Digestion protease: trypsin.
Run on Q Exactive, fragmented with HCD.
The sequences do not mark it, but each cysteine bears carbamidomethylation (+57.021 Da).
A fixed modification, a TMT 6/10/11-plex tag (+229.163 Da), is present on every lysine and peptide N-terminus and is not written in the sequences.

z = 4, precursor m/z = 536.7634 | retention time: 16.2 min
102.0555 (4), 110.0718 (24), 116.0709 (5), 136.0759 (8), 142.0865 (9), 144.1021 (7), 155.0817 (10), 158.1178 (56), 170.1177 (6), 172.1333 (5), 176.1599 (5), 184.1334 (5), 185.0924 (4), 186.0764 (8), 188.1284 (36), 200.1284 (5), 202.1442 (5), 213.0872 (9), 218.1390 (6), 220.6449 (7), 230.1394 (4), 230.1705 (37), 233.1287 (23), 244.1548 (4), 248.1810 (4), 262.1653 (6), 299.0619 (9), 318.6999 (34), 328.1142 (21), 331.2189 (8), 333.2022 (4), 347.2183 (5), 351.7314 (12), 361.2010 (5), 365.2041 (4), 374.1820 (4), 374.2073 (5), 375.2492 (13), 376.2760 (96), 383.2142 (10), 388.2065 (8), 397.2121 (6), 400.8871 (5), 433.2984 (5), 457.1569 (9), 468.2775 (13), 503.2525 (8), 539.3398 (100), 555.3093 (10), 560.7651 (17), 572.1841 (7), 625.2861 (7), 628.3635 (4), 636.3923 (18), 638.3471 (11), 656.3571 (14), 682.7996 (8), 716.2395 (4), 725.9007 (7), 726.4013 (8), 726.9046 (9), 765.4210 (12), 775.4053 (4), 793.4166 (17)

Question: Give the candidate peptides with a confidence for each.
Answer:
1. THSTHPDDEDSGPYK	99%

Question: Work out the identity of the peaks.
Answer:
102.0555,imm. E
110.0718,imm. H
136.0759,imm. Y
155.0817,internal GP
185.0924,internal PD-CO
213.0872,internal PD
230.1705,whole tag
318.6999,y(3)++
328.1142,internal PDD
331.2189,b(1)
374.1820,b(8)+++
376.2760,y(1)
388.2065,b(5)-H2O++
397.2121,b(5)++
457.1569,internal PDDE
468.2775,b(2)
503.2525,b(7)++
539.3398,y(2)
555.3093,b(3)
560.7651,b(8)++
572.1841,internal PDDED
625.2861,b(9)++
628.3635,a(4)
636.3923,y(3)
638.3471,b(4)-H2O
656.3571,b(4)
682.7996,b(10)++
765.4210,a(5)
775.4053,b(5)-H2O
793.4166,b(5)

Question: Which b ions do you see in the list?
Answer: b1, b2, b3, b4, b5, b7, b8, b9 and b10.